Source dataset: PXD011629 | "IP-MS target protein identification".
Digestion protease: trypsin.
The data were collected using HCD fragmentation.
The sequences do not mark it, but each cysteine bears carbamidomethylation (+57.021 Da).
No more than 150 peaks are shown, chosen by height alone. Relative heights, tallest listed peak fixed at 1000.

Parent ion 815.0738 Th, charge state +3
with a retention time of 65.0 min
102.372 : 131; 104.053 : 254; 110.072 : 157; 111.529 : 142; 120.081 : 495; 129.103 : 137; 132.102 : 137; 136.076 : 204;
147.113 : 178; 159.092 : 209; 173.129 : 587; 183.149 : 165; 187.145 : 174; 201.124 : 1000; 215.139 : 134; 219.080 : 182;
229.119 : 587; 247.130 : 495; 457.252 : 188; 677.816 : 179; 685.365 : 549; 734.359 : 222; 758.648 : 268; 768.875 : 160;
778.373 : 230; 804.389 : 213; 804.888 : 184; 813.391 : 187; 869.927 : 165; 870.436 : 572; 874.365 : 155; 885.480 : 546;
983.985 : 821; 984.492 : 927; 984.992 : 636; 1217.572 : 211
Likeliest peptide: SSREEEVASELHLSALLDMVDI
Assignment confidence: very likely
Modified residues: none
Mass error: +1.9 ppm
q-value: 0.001
From protein: Germinal-center associated nuclear protein (MCM3AP, O60318)
Protein positions: 1959-1980
Observed mass: 2442.200 Da
Ions assigned:
mz,ion
104.053,imm M
110.072,imm H
132.102,y1
229.119,y2-H2O
247.130,y2
677.816,b12^2+
734.359,b13^2+
768.875,b14-H2O^2+
804.389,b15-H2O^2+
804.888,b15-H2O^2+ 13C
813.391,b15^2+
869.927,b16^2+
983.985,b18^2+
984.492,b18^2+ 13C
984.992,b18^2+ 13C2
1217.572,b11